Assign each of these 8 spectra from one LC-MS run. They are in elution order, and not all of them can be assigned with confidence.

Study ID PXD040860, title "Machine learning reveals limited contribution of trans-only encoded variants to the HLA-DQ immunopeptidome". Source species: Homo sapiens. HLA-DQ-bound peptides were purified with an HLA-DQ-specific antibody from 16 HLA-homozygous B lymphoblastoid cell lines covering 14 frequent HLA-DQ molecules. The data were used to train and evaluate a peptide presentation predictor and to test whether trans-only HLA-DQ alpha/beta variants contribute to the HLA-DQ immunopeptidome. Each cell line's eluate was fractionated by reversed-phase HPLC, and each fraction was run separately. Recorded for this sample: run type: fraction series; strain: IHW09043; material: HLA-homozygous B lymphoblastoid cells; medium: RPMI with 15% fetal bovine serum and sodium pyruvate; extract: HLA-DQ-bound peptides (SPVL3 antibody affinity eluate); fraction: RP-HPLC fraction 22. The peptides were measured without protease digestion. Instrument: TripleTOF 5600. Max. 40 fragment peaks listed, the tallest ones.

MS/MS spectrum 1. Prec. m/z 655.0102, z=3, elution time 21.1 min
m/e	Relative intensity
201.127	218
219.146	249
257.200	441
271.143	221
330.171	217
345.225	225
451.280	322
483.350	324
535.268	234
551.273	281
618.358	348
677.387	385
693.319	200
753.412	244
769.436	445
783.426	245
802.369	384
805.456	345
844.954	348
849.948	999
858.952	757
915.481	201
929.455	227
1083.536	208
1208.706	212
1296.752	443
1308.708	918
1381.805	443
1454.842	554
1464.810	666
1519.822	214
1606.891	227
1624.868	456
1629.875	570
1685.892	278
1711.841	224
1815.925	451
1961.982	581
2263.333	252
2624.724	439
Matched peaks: none
Possible identities: none found

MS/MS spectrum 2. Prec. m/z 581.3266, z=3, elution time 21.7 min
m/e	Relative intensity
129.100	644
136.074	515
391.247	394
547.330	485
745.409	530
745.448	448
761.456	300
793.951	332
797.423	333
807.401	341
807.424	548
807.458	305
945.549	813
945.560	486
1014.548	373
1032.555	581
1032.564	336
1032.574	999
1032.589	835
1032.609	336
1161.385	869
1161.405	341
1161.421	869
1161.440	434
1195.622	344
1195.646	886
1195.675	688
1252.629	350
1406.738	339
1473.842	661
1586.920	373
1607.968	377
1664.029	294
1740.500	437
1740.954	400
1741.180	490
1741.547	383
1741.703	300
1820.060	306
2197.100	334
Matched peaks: 745.409 [y7], 945.549 [y9], 1032.564 [y10], 1195.622 [y11], 807.424 [y15^2], 547.330 [b5], 797.423 [b7], 761.456 [b14^2], 1014.548 [y10-H2O], 136.074 [imm. Y]
Possible identities:
- KPLAHYSSLVRVLGSD, 90%

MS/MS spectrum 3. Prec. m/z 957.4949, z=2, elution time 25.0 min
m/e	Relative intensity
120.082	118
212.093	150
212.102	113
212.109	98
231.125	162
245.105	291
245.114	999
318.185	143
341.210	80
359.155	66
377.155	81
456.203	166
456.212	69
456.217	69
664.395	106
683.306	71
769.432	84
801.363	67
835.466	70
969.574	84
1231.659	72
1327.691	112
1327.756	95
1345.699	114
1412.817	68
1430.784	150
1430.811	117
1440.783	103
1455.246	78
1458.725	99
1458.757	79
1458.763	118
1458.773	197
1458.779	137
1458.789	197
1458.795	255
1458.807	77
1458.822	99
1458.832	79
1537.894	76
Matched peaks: 245.114 [y2], 359.155 [y3], 456.212 [y4], 318.185 [b3], 769.432 [b7], 1231.659 [b11], 1345.699 [b12], 1458.773 [b13], 664.395 [b6-H2O], 1327.691 [b12-H2O], 1440.783 [b13-H2O], 1430.784 [a13], 212.102 [internal-PN], 120.082 [imm. F]
Possible identities:
- VAFVKHSTVFDNLPNPE, 90%

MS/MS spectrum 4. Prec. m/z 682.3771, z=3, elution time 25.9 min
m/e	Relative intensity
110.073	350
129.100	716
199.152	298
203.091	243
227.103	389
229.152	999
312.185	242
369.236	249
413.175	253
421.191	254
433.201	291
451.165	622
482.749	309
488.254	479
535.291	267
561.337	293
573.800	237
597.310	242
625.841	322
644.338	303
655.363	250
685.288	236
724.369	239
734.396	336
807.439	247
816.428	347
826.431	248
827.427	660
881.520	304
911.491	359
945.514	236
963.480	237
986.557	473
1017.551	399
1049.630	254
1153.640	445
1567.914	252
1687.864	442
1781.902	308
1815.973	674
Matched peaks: 229.152 [y2], 881.520 [y9], 488.254 [b4], 827.427 [b7], 482.749 [b8^2], 816.428 [b15^2], 573.800 [b10-H2O^2], 110.073 [imm. H]
Possible identities:
- FPKDPEIHLSGPLEAGKPI, 90%

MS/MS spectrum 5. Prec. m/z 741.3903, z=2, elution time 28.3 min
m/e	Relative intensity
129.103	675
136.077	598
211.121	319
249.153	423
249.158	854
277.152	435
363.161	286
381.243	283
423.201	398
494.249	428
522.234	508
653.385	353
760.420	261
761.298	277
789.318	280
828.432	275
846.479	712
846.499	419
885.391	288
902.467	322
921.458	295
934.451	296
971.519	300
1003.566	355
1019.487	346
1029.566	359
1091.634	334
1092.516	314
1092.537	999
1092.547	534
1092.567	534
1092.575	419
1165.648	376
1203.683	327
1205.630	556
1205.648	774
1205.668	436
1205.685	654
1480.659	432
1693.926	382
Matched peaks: 363.161 [y3], 760.420 [y7], 1092.547 [y11], 1205.630 [y12], 277.152 [b2], 249.158 [a2], 136.077 [imm. Y]
Possible identities:
- YIIGTSSVARAWSA, 50%

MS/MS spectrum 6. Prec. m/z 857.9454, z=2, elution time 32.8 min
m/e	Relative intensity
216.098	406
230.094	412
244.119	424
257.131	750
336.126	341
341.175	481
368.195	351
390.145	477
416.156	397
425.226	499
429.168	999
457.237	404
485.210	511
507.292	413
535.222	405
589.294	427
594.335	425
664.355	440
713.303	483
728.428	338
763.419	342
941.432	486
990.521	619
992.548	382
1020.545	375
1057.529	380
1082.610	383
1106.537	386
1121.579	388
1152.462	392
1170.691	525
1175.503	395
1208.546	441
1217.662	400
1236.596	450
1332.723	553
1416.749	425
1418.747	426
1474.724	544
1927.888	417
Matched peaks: none
Possible identities: no reliable match

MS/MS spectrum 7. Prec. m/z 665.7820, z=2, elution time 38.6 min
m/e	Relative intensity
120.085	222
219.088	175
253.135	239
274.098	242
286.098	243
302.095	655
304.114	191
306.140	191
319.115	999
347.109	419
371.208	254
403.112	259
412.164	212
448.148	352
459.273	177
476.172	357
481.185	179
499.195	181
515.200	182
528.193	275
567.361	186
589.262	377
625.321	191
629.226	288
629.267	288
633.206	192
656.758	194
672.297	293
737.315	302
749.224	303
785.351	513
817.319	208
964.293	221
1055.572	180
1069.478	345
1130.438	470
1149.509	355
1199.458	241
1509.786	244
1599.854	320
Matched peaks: none
Possible identities: no peptide assigned

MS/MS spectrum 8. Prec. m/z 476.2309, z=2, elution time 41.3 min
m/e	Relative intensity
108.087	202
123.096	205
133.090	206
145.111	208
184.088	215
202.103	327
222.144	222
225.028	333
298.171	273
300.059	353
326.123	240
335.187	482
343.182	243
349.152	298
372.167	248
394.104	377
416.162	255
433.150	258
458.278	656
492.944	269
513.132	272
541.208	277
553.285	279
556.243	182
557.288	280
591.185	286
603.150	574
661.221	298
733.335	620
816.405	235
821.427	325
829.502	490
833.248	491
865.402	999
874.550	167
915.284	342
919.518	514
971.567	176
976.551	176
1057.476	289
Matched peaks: none
Possible identities: unidentified